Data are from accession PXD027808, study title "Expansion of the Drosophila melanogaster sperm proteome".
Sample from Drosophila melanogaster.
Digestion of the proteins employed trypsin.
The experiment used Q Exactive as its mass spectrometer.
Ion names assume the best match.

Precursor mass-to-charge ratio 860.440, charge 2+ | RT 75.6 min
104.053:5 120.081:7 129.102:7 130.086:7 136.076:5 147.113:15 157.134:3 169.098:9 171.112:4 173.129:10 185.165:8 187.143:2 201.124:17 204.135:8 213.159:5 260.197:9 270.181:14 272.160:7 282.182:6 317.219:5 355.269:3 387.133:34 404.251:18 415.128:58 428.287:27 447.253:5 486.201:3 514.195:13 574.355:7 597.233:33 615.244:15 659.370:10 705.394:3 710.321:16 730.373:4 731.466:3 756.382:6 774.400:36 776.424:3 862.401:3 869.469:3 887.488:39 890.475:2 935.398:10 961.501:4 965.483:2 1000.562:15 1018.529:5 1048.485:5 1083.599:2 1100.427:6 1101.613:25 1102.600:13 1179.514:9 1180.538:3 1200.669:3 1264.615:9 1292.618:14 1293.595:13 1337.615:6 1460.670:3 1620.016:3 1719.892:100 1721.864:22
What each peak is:
immonium M: 104.053
y1-H2O: 129.102
y1-NH3: 130.086
y1: 147.113
a2: 185.165
y2: 204.135
b2: 213.159
b3: 270.181
y3: 317.219
y4: 404.251
y6: 574.355
y7: 705.394
y8: 776.424
y9: 890.475
y10: 961.501
y11: 1018.529
y14: 1337.615
Peptide: VLGLGDM[Oxidation]GANAMGISLGK - secure
Modified residues: oxidation on M7
Formula: C72H126N20O24S2
Calculated monoisotopic mass: 1718.8695 Da
Cleavages seen: 13 of 17
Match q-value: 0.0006
Protein: Malic enzyme like-2, isoform A (Menl-2, A1ZAF6)
Location: 179-196
Precursor neutral mass: 1718.865 Da
Stretches of unproven order: V1-L2, G5-M7, G13-I14